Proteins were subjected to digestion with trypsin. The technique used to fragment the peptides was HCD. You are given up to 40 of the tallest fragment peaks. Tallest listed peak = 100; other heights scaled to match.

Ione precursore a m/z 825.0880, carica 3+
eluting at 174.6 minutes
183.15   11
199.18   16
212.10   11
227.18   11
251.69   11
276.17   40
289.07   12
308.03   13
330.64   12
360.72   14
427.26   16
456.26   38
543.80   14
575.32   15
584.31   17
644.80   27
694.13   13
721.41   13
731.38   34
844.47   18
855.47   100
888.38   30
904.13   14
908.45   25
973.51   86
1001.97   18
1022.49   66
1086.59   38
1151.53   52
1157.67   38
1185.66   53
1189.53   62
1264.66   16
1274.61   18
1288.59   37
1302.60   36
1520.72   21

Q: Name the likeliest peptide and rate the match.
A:
1. RLADQFLELVHENGFEVAETR, probability 0.99

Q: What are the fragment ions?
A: 276.17 y2 +TR | 575.32 y5 +VAE | 908.45 y8 +GFE | 1022.49 y9 +N | 1151.53 y10 +E | 1288.59 y11 +H | 644.80 y11++ | 456.26 b4 | 584.31 b5 +Q | 731.38 b6 +F | 844.47 b7 +L | 973.51 b8 +E | 1086.59 b9 +L | 543.80 b9++ | 1185.66 b10 +V | 1157.67 a10

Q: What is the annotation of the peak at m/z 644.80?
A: m/z 644.80 corresponds to y11++, i.e. the last 11 residues (HENGFEVAETR), charge 2+.

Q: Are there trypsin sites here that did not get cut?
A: Cleavage was missed after R1, for a total of 1.